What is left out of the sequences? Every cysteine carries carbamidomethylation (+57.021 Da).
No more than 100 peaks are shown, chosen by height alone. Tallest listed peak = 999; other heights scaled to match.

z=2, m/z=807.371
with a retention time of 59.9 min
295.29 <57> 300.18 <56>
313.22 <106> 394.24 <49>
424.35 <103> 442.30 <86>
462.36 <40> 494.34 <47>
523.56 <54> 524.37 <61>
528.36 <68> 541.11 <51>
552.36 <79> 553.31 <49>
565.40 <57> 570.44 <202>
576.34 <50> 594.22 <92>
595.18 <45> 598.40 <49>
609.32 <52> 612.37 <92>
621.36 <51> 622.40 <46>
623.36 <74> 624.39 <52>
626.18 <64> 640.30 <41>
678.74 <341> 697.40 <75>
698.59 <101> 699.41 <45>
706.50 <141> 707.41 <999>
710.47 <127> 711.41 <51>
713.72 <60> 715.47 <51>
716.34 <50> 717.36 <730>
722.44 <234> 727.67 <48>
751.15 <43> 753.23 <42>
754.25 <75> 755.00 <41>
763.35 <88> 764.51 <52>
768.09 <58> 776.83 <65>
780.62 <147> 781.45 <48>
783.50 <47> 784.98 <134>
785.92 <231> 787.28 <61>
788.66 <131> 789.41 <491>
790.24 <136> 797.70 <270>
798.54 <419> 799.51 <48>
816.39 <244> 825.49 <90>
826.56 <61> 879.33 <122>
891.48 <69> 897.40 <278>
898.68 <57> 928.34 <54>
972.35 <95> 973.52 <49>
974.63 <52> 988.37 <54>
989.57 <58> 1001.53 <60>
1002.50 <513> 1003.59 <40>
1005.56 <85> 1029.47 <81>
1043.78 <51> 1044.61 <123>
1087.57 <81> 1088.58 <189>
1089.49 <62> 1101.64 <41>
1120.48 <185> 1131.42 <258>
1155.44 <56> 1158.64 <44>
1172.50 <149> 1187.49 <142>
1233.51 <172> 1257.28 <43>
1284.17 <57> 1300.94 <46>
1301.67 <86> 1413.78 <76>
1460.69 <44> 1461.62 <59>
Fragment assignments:
313.22: y2
442.30: y3
570.44: y4
717.36: y5
816.39: y6
1002.50: y7
1131.42: y8
678.74: y10 2+
1413.78: y11
707.41: y11 2+
612.37: b6
897.40: b8
1044.61: b9
1172.50: b10
1301.67: b11
1461.62: b12
424.35: y3-H2O
552.36: y4-H2O
698.59: y11-H2O 2+
594.22: b6-H2O
879.33: b8-H2O
1155.44: b10-NH3
798.54: precursor-H2O 2+
1003.59: y7 iso1
Plausible peptides:
1) AEGPQEWVFQECK(+6.02) - 0.99
Elemental formula: C65[13C]6H102N18O23S
Source protein: Insulin-degrading enzyme (Ide, Q9JHR7)
Protein positions: 403-415
Taxon: Mus musculus
Measured neutral mass: 1612.727 Da
Residues the ladder does not order: A1-E2, P4-Q5

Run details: Sample from Mus musculus. Sample conditions: strain: TtT/GF; material: cultured cells; silac mix: vehicle (light) and SB431542 TGFβ receptor I inhibitor (heavy); fraction: fraction 2. Digest: trypsin. The mass spectrometer used for acquisition was LTQ Orbitrap. Low-resolution MS/MS; allow 0.5 m/z on fragment masses.